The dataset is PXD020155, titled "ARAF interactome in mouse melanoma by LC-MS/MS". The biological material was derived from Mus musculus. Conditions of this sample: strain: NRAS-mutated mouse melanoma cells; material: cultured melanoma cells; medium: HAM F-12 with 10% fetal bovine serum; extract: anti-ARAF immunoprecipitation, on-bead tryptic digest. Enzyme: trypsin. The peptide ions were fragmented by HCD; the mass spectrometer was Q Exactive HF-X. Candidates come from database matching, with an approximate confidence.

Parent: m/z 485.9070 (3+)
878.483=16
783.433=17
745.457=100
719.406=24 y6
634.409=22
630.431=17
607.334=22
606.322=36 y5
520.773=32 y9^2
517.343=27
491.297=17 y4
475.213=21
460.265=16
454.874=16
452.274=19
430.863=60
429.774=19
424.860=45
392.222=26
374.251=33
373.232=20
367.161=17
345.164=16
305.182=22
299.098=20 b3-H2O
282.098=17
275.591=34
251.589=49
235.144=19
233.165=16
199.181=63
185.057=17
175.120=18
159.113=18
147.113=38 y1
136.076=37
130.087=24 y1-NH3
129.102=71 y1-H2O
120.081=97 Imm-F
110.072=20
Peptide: DNSVSSFLDSTRK 90%
PTMs: none | Formula: C60H98N18O24 | Calculated mass: 1454.7001 Da | Backbone bonds with an ion: 5 of 12 | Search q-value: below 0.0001 | Observed mass: 1454.699 Da | Residues the ladder does not order: D1-V4, S5-F7, S10-R12